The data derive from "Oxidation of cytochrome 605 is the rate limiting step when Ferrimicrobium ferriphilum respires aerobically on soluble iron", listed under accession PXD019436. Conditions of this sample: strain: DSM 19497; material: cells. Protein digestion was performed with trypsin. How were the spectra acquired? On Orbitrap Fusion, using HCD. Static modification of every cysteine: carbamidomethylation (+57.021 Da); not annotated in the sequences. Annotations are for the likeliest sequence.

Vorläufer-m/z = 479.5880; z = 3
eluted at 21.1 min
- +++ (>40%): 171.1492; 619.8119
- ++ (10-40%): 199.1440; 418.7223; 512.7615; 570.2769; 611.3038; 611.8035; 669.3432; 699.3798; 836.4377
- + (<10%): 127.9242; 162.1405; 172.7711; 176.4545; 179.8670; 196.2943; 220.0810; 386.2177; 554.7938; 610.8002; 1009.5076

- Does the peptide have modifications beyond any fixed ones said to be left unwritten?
  No modifications to list.

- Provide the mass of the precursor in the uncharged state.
  Taking the proton mass 1.00728 off the m/z and then multiplying by 3 gives 1435.742 Da.

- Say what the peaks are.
  171.1492: a(2); 199.1440: b(2); 386.2177: y(3); 418.7223: y(7)(2+); 512.7615: y(9)(2+); 570.2769: y(10)(2+); 610.8002: y(11)-H2O(2+); 611.3038: y(11)-NH3(2+); 611.8035: y(11)-NH3(2+) 13C; 619.8119: y(11)(2+); 669.3432: y(12)(2+); 699.3798: y(6); 836.4377: y(7)

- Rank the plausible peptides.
  1. VVVDSTHEALRPN: firm

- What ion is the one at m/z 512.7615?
  The peak at m/z 512.7615 is y(9)(2+): the last 9 residues (STHEALRPN), charge 2+.

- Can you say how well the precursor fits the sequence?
  The calculated m/z equals 479.5879; accordingly, the error equals +0.2 ppm.

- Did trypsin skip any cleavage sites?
  Missed sites: 0.